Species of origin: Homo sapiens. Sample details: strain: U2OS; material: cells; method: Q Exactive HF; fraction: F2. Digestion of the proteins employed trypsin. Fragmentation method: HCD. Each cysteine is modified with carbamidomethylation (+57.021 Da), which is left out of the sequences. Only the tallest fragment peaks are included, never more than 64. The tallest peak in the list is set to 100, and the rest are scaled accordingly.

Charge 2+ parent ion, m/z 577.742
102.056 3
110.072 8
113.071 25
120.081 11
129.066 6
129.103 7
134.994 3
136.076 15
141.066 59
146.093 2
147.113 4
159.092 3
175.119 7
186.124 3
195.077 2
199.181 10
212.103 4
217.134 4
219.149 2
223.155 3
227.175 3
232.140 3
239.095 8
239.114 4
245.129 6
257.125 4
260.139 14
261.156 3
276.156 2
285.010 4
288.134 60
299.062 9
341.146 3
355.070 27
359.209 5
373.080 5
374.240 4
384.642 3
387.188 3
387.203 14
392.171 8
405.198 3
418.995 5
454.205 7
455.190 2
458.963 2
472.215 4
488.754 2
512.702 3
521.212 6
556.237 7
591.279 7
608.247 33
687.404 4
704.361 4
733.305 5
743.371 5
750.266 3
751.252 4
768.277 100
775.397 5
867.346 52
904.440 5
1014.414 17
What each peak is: y1 (175.119), y2 (232.140), y3 (392.171), y4 (521.212), y5 (608.247), y6 (768.277), y6 2+ (384.642), y7 (867.346), y8 (1014.414), b1 (141.066), b2 (288.134), b3 (387.203), y6-H2O (750.266), y6-NH3 (751.252), a1 (113.071), a2 (260.139), a3 (359.209), Imm-E (102.056), Imm-F (120.081)
Candidate: (+43.01)-PFVCSECGR
Chance of being right: 0.99
Other possibilities: none
Chemical formula: C46H71N15O16S2 | Matched intensity: 65% | Order not fixed by the main ion series: none